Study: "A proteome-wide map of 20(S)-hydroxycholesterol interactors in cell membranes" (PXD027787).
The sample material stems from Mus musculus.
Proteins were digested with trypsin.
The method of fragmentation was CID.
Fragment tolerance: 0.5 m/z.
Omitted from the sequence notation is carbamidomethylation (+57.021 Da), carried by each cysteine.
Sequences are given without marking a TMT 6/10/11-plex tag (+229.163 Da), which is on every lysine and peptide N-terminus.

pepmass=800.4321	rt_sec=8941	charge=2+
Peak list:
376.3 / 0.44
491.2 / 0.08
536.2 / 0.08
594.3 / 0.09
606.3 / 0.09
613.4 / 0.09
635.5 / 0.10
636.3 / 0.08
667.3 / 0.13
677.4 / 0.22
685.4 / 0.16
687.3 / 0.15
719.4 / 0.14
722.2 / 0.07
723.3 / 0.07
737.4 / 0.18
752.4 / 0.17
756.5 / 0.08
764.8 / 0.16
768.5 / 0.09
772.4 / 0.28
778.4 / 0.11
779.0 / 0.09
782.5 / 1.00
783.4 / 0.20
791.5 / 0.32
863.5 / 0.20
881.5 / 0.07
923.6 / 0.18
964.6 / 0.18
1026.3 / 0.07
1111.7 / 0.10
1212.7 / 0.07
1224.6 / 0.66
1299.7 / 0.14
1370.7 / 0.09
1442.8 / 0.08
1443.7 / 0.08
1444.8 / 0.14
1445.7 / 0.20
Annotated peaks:
ion	m/z
y1	376.3
y2	491.2
y3	677.4
b5-H2O	719.4
b5	737.4
precursor-H2O^2	791.5
y4	863.5
b6	923.6
y5	964.6
y6	1111.7
y7	1212.7
b8	1224.6
y8	1299.7
Match: ASTFTWWDK [99%]
Formula: C71[13C]8H112N14[15N]2O19; Calculated monoisotopic mass: 1598.8499 Da; Precursor mass error: -0.1 ppm; Cleavages seen: 8 of 8; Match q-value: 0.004; From protein: Methylsterol monooxygenase 1 (Msmo1, Q9CRA4); Location: 262-270; Neutral mass: 1598.850 Da